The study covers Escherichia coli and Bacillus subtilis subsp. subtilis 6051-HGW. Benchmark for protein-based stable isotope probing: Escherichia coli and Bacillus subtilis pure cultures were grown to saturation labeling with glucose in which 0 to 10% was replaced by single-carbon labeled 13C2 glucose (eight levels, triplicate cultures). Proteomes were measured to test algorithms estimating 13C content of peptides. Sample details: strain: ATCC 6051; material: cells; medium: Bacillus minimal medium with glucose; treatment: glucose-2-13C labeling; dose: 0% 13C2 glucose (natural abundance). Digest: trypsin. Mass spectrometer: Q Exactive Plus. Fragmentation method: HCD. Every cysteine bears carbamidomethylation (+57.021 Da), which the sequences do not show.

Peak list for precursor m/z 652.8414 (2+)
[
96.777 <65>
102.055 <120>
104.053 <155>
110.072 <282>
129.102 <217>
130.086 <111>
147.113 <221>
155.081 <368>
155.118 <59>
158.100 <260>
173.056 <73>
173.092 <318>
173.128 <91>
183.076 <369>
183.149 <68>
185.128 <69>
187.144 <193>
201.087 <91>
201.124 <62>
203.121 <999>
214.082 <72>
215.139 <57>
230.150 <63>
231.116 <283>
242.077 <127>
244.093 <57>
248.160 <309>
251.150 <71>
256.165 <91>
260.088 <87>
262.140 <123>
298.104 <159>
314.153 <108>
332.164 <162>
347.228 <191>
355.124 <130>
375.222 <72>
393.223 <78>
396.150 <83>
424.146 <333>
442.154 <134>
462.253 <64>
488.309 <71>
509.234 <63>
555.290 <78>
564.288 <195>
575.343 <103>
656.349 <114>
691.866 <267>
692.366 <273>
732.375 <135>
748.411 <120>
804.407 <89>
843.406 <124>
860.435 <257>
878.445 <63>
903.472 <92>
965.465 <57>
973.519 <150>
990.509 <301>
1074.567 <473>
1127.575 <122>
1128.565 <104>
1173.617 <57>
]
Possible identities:
1. MVTLQDELLDK (99%)
Mods: none
Precursor error: -0.8 ppm
Intensity explained: 37%
Backbone bonds with an ion: 8 of 10
Measured neutral mass: 1303.668 Da
Marked peaks: 147.113 -> y(1)+ | 262.140 -> y(2)+ | 375.222 -> y(3)+ | 488.309 -> y(4)+ | 732.375 -> y(6)+ | 860.435 -> y(7)+ | 973.519 -> y(8)+ | 1074.567 -> y(9)+ | 231.116 -> b(2)+ | 332.164 -> b(3)+ | 129.102 -> y(1)-H2O+ | 130.086 -> y(1)-NH3+ | 843.406 -> y(7)-NH3+ | 314.153 -> b(3)-H2O+ | 555.290 -> b(5)-H2O+ | 203.121 -> a(2)+ | 102.055 -> E immonium | 104.053 -> M immonium
Further peaks fit a co-eluting peptide: EADGSIAALHSVNDLDVTK (3+, m/z 652.33): 201.087 -> b(2)+ | 248.160 -> y(2)+ | 347.228 -> y(3)+ | 462.253 -> y(4)+ | 575.343 -> y(5)+ | 804.407 -> y(7)+ | 903.472 -> y(8)+ | 965.465 -> b(10)+ | 990.509 -> y(9)+ | 1127.575 -> y(10)+